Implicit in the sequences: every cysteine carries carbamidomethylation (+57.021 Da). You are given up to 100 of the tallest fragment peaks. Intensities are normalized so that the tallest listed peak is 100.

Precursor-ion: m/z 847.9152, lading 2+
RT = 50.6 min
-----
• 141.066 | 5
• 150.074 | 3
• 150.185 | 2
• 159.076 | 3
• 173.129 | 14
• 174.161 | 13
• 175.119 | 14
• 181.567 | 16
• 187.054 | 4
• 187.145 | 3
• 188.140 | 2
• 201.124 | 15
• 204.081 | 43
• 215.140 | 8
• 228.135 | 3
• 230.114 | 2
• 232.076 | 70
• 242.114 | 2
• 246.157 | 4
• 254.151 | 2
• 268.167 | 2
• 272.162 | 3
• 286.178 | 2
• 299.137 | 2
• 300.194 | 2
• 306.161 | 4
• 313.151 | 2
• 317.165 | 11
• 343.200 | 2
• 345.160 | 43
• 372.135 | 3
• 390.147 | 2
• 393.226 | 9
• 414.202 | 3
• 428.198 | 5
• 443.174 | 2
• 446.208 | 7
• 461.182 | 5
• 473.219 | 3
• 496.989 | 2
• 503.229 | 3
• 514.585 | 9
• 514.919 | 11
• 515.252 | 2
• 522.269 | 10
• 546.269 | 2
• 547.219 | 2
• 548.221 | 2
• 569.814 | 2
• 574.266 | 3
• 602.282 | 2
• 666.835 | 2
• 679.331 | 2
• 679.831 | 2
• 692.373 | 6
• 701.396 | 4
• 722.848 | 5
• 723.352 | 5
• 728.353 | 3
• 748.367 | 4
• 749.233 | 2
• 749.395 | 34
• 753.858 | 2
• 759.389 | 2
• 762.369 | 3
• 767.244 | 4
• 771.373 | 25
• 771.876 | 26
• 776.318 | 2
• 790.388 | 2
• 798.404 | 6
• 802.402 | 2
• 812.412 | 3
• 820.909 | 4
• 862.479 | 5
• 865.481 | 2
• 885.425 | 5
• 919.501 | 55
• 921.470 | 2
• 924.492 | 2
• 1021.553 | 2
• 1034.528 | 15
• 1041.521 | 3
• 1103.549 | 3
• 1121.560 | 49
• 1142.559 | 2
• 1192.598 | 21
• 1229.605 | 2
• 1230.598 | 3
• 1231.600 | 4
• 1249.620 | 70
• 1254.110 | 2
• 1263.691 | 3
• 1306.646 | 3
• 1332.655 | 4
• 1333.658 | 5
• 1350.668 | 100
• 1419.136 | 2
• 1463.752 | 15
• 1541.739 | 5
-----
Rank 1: CAITGASDGIGK[Acetyl]EFAR [almost certain]
Chemical formula: C71H115N21O25S | Monoisotopic mass: 1693.8094 Da | Precursor mass error: +3.8 ppm | Intensity explained: 70% | Taxon: Saccharomyces cerevisiae | Specificity: one end was not made by the enzyme
Annotated peaks: y13 (1350.668), y12 (1249.620), b2 (232.076), y8 (919.501), y10 (1121.560), a2 (204.081), b3 (345.160), y6 (749.395), y11 (1192.598), y14 (1463.752), y9 (1034.528), y1 (175.119), a3 (317.165), y4 (522.269), y3 (393.226), IT internal (215.140), b4 (446.208), y5 (692.373), y13-H2O isotope (1333.658), TG-H2O internal (141.066), b4-H2O (428.198), y7 (862.479), y2 (246.157), y13-H2O (1332.655), y12-H2O (1231.600), b6 (574.266), TG internal (159.076), b5 (503.229), y10-H2O (1103.549), GK[Acetyl] internal (228.135), ITG internal (272.162), IT-CO internal (187.145), TGA internal (230.114), y13-H2O++ (666.835), AIT internal (286.178), ITG-H2O internal (254.151), a6 (546.269), AITG internal (343.200), y15-NH3++ (759.389), AIT-H2O internal (268.167)

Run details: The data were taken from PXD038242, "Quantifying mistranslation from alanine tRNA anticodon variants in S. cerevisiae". The sample material stems from Saccharomyces cerevisiae. Conditions of this sample: material: cells; medium: medium lacking leucine and uracil. Peptides were produced with trypsin as the protease. MS instrument: Orbitrap Eclipse | fragmentation: HCD.